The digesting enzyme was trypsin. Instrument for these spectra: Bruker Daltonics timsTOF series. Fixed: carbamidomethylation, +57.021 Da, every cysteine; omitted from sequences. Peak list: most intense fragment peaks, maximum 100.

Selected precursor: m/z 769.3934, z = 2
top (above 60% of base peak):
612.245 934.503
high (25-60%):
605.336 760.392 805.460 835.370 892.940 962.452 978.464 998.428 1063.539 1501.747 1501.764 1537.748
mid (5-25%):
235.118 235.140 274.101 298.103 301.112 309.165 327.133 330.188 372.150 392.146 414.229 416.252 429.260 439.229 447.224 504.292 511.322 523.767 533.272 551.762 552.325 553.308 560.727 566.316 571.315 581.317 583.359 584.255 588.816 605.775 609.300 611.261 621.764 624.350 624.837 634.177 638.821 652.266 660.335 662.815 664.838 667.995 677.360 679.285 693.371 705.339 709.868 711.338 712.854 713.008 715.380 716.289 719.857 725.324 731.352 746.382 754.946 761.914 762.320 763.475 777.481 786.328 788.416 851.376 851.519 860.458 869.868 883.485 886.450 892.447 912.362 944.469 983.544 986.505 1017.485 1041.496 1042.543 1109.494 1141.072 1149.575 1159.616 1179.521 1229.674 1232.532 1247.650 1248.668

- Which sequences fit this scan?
  * HPLAVSSLEELANGT (almost certain)

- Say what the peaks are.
  235.118 = b(2) | 605.336 = b(6) | 805.460 = b(8) | 934.503 = b(9) | 1063.539 = b(10) | 588.816 = b(11) 2+ | 1247.650 = b(12) | 709.868 = b(14) 2+ | 274.101 = y(3)-NH3 | 330.188 = b(3)-H2O | 1229.674 = b(12)-H2O | 760.392 = parent-H2O 2+

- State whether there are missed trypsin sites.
  Zero missed sites.